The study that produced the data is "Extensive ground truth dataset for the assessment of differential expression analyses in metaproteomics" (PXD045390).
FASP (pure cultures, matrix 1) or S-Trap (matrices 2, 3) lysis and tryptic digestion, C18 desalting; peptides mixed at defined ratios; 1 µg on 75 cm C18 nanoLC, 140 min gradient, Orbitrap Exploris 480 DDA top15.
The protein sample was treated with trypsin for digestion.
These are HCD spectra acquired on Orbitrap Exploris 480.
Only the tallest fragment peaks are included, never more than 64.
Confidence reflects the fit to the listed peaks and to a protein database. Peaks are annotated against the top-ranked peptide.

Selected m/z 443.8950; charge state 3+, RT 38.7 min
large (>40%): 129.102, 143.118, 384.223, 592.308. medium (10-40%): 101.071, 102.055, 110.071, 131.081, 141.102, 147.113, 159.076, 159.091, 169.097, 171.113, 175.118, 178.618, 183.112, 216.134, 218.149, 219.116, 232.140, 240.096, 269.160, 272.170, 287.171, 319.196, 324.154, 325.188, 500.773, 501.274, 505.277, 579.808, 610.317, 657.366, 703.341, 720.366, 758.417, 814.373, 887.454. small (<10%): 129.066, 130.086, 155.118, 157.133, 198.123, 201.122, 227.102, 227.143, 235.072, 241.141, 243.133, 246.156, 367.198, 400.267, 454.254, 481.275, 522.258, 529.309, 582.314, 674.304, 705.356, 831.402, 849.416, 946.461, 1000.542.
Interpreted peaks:
mz,ion
129.10,y_1-H2O
384.22,b_4
592.31,y_5
102.06,immonium E
101.07,immonium Q
720.37,y_6
703.34,y_6-NH3
216.13,b_2
319.20,y_3
610.32,b_6
147.11,y_1
287.17,b_3
505.28,y_4
269.16,b_3-H2O
218.15,y_2
159.09,immonium W
324.15,internal PPE
481.28,b_5
831.40,y_7-H2O
522.26,y_9 2+
946.46,y_8
367.20,b_4-NH3
130.09,y_1-NH3
849.42,y_7
201.12,y_2-NH3
241.14,b_5 2+
198.12,b_2-H2O
Proposed peptide: SKAPPEQSWTAK
ID confidence: very likely
Other possibilities: none
Modified residues: none
Calculated monoisotopic mass: 1328.6725 Da
Error: -7.0 ppm
Intensity explained: 49%
Cleavages seen: 10 of 11
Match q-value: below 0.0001
Protein: Phosphoribosyl-ATP pyrophosphatase (hisE, Q1MNF9)
Position in protein: 17-28
Organism: Rhizobium johnstonii
Neutral mass: 1328.663 Da
Probably co-isolated: AVSAIETQEKPR, charge 3, m/z 443.58; its peaks: b_2 171.11, y_1 175.12, y_2 272.17, y_3 400.27, y_4 529.31, y_5 657.37, y_6 758.42, y_7 887.45, y_8 1000.54